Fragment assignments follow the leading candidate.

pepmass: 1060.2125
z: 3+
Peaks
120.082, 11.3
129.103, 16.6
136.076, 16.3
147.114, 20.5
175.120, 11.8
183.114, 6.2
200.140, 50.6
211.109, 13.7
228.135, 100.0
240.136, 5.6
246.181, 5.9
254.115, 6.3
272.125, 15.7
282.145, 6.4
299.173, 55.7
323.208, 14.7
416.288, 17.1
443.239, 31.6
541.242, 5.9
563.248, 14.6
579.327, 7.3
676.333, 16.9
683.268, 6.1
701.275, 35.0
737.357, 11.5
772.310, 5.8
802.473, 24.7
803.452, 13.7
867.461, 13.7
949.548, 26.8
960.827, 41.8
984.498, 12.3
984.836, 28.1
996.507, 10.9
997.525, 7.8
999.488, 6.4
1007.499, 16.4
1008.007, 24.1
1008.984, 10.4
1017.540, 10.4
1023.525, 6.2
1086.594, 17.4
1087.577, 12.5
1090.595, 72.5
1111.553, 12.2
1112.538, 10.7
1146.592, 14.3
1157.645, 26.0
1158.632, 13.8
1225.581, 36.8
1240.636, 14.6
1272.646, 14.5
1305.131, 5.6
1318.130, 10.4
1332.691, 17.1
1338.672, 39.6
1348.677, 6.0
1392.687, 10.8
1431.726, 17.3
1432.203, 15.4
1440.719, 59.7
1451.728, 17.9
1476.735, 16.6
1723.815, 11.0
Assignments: 147.114 is y1, 246.181 is y2, 416.288 is y4, 802.473 is y8, 949.548 is y9, 1086.594 is y10, 1157.645 is y11, 579.327 is y11++, 1272.646 is y12, 1090.595 is y22++, 1240.636 is y26++, 1348.677 is y28++, 1440.719 is y30++, 960.827 is y30+++, 984.498 is y31+++, 228.135 is b2, 299.173 is b3, 129.103 is y1-H2O, 1146.592 is y23-NH3++, 1431.726 is y30-H2O++, 1432.203 is y30-NH3++, 211.109 is b2-NH3, 282.145 is b3-NH3, 200.140 is a2, 254.115 is PSS-H2O internal, 272.125 is PSS internal, 323.208 is PPK internal, 120.082 is F immonium, 984.836 is y31+++ 13C
Likeliest peptide: NLAPSSEGGGEPPKGSLGSAIDAHFGSLEGLVK
Conf.: 90%
Mods: none
Precursor mass error: +6.7 ppm
Explained intensity: 59%
Bonds covered: 13 of 32
Measured neutral mass: 3177.616 Da
Residues whose order the peaks leave open: N1-L2, P4-S5, S6-E7, G8-E11, P12-I21, G26-E29, G30-L31

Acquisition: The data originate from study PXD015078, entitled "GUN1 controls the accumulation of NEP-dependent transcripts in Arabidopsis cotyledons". The sample comes from Arabidopsis thaliana. Digest: trypsin. The peptides were measured on Q Exactive.